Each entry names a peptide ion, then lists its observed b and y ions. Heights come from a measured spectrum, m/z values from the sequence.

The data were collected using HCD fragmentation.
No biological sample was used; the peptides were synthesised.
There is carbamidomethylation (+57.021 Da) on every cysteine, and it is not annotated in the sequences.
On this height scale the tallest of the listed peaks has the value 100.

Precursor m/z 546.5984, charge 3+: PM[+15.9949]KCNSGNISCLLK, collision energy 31
147.113;39 y1+
187.144;3 y3++
245.095;9 b2+
260.197;20 y2+
324.136;2 b5++
367.217;3 y6++
367.652;7 b6++
373.190;4 b3+
373.281;6 y3+
396.162;7 b7++
453.184;19 b8++
509.726;7 b9++
533.221;3 b4+
533.312;19 y4+
553.242;5 b10++
620.344;100 y5+
633.257;7 b11++
647.264;4 b5+
689.799;4 b12++
697.350;14 y12++
733.428;37 y6+
770.868;13 y13++
791.317;4 b7+
847.471;22 y7+
904.492;21 y8+
991.524;6 y9+

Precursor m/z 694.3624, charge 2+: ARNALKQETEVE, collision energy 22
148.060;2 y1+
247.129;4 y2+
376.171;2 y3+
413.226;2 b4+
477.219;4 y4+
506.780;4 b9++
526.310;16 b5+
571.302;34 b10++
606.262;3 y5+
620.836;100 b11++
654.405;13 b6+
734.320;6 y6+
782.463;5 b7+
862.415;5 y7+
911.506;8 b8+
1012.553;4 b9+
1141.596;4 b10+

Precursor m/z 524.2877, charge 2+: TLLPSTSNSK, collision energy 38
147.113;14 y1+
215.139;98 b2+
234.145;9 y2+
328.223;3 b3+
348.188;13 y3+
360.680;29 y7++
435.220;16 y4+
536.267;25 y5+
623.299;39 y6+
720.352;100 y7+
833.436;16 y8+